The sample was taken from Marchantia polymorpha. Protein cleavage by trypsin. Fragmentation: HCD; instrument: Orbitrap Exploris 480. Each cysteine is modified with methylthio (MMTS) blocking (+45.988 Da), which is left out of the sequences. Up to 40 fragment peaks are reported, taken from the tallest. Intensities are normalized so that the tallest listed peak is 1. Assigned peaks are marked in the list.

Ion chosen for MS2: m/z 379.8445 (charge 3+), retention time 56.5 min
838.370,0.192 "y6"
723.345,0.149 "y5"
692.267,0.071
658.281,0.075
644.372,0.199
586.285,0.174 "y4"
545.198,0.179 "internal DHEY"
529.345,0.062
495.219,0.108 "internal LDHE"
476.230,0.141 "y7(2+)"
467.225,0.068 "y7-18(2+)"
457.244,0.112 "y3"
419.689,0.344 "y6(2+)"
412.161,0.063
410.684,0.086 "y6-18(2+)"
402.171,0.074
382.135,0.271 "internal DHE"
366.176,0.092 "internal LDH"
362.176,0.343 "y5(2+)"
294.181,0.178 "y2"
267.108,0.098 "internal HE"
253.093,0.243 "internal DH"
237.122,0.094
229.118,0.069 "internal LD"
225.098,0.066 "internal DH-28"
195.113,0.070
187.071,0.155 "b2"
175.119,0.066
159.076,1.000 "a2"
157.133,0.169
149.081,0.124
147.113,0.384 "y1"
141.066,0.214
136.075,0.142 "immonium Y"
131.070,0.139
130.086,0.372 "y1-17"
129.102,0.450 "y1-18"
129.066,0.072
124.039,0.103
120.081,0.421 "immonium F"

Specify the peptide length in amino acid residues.
The peptide has 9 residues.

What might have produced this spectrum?
DALDHEYFK (confidence 0.99)

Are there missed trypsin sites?
None present.

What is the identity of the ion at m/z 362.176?
m/z 362.176 is labelled y5(2+), which refers to the last 5 residues (HEYFK), charge 2+.

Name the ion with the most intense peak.
For m/z 159.076, the assignment is a2: the first 2 residues (DA), charge 1+, minus CO.

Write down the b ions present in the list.
b2.